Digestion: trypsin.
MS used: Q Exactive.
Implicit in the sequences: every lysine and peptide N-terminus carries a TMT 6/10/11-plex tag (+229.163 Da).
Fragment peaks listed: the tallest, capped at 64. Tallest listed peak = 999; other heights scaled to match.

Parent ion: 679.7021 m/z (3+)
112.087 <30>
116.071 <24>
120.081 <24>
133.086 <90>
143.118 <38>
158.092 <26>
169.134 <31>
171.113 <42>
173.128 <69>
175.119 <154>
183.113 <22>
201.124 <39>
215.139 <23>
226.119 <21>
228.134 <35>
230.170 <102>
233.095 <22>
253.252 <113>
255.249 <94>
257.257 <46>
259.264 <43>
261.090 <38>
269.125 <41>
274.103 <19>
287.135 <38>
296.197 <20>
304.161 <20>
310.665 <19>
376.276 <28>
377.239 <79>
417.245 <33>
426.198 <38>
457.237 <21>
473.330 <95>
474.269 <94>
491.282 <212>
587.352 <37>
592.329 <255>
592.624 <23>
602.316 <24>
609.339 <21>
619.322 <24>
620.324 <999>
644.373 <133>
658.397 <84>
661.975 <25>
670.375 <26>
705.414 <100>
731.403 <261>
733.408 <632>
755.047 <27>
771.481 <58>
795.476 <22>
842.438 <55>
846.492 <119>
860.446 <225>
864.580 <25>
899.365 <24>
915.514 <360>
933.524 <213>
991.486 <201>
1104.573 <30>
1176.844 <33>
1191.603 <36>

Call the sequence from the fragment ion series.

From precursor m/z 679.7021 and charge 3+, the neutral mass comes to 2036.084 Da.

Reading the y ions from the C-terminus, with water plus a proton (19.018) as the start:
y1 175.119: +156.101 = R
y2 304.161: +129.042 = E
y3 417.245: +113.084 = L/I
y4 474.269: +57.024 = G
y5 587.352: +113.083 = L/I
y6 644.373: +57.021 = G
y7 731.403: +87.030 = S
y8 860.446: +129.043 = E
y9 991.486: +131.040 = M
y10 1104.573: +113.087 = L/I
y11 1191.603: +87.030 = S
Last y ion to whole peptide (MH+): 845.49 = an unassigned stretch

Starting from a proton (1.007), the b series reads from the N-terminus:
b1 377.239: +376.232 = F with the terminal +229.16
b2 491.282: +114.043 = N
b3 620.324: +129.042 = E
b4 733.408: +113.084 = L/I
b5 846.492: +113.084 = L/I
b6 933.524: +87.032 = S

The matched sequence, FNELISLMESGLGLER, has a theoretical mass of 2036.082 Da. The masses do not tell L from I, so that choice is not read from the ladders.

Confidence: 99%
Fragment ions:
175.119  y1
304.161  y2
417.245  y3
474.269  y4
587.352  y5
644.373  y6
731.403  y7
860.446  y8
991.486  y9
1104.573  y10
1191.603  y11
377.239  b1
491.282  b2
620.324  b3
733.408  b4
846.492  b5
933.524  b6
158.092  y1-NH3
287.135  y2-NH3
457.237  y4-NH3
842.438  y8-H2O
602.316  b3-H2O
915.514  b6-H2O
592.329  a3
705.414  a4
143.118  internal GL-CO
171.113  internal GL
173.128  internal IS-CO
183.113  internal IS-H2O
201.124  internal IS
228.134  internal GLG
233.095  internal ME-CO
261.090  internal ME
274.103  internal ESG
112.087  immonium R-NH3
120.081  immonium F
230.170  cleaved tag